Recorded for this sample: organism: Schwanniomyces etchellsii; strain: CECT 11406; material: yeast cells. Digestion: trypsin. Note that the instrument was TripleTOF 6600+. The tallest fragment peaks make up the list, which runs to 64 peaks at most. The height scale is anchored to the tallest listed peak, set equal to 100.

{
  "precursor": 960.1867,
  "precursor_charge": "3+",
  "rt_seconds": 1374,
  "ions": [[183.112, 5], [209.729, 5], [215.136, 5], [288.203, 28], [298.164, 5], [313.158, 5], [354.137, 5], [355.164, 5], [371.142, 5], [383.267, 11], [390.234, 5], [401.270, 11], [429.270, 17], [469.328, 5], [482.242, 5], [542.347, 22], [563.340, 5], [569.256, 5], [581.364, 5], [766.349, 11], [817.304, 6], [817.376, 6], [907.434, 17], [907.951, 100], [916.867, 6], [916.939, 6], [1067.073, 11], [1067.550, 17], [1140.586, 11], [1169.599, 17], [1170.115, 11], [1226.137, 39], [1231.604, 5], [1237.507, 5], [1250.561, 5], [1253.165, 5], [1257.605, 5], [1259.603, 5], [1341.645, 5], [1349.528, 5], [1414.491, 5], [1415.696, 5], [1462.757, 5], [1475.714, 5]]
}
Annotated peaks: y21²⁺ at 1067.07; y22²⁺ +F at 1140.59; b2 +LT at 215.14; b4 +TI at 429.27; b5 +I at 542.35; b6-H2O at 581.36
Likeliest peptide: LTTIIGFGSLQQGTHSVHGAALKADDIK - 0.60 or none of these - 0.40
Neutral mass: 2877.538 Da